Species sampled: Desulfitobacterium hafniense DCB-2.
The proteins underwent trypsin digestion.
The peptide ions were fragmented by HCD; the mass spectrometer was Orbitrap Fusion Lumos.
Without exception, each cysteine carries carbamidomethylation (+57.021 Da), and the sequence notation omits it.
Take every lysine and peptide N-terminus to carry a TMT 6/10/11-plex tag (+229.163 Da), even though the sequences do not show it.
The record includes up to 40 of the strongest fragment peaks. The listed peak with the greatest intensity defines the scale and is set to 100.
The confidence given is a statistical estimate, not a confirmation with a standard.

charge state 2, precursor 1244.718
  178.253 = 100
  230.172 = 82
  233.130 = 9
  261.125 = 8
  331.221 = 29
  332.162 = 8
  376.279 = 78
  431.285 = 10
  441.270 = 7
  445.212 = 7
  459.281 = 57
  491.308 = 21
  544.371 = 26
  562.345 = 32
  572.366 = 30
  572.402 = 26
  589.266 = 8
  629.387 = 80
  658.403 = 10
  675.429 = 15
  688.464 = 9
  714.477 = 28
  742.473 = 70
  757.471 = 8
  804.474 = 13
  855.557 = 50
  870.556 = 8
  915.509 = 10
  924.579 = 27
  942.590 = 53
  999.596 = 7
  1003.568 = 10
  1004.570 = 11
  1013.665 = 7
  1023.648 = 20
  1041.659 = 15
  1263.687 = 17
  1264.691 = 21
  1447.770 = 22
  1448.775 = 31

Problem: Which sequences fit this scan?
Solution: TQIGIISVPSPYAQEIADK [0.99]

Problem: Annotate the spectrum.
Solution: 230.172 whole tag, 233.130 int(PY-28), 261.125 int(PY), 331.221 b1, 332.162 int(PYA), 376.279 y1, 431.285 a2, 441.270 b2-18, 445.212 int(PSPY), 459.281 b2, 491.308 y2, 544.371 a3, 562.345 y3, 572.366 b3, 589.266 int(PYAQE), 629.387 b4, 658.403 y4-17, 675.429 y4, 714.477 a5, 742.473 b5, 804.474 y5, 855.557 b6, 915.509 y6-17, 924.579 b7-18, 942.590 b7, 1003.568 y7, 1004.570 y7 iso1, 1013.665 a8, 1023.648 b8-18, 1041.659 b8, 1263.687 y9, 1264.691 y9 iso1, 1447.770 y11, 1448.775 y11 iso1

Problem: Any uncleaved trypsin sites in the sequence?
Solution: Missed sites: 0.

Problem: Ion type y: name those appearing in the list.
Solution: y1, y2, y3, y4, y5, y7, y9 and y11.